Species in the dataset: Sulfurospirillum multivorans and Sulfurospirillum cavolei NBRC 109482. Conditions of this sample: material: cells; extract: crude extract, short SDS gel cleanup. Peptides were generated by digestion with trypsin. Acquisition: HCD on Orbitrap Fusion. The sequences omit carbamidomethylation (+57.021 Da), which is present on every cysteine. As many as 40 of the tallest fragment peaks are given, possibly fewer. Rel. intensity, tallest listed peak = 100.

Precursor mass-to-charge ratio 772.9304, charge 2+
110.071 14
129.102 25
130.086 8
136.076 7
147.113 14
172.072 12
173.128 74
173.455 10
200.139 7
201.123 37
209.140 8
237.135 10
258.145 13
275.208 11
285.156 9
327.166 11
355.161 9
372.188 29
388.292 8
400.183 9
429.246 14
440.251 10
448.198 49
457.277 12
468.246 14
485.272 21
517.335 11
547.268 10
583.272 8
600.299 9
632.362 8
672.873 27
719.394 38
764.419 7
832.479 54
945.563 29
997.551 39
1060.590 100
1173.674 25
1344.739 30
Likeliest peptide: SLGNIDILSDELKK
Confidence in the match: almost certain
Other candidates: nothing close
Modifications: none | Explained intensity: 78% | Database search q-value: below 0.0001 | Protein: Uncharacterized protein (SMUL_1057, A0AA86DXQ7) | Protein's organism: Sulfurospirillum multivorans | Measured neutral mass: 1543.846 Da
Ions assigned: {"y1-H2O+": 129.102, "y1-NH3+": 130.086, "y1+": 147.113, "int GN": 172.072, "a2+": 173.128, "b2+": 201.123, "b3+": 258.145, "y2+": 275.208, "int LGN": 285.156, "b4-NH3+": 355.161, "b4+": 372.188, "y3+": 388.292, "int GNID": 400.183, "a5+": 457.277, "b5-NH3+": 468.246, "b5+": 485.272, "y4+": 517.335, "b6-NH3+": 583.272, "b6+": 600.299, "y5+": 632.362, "y12++": 672.873, "y6+": 719.394, "precursor-NH3++": 764.419, "y7+": 832.479, "y8+": 945.563, "y9+": 1060.590, "y10+": 1173.674, "y12+": 1344.739}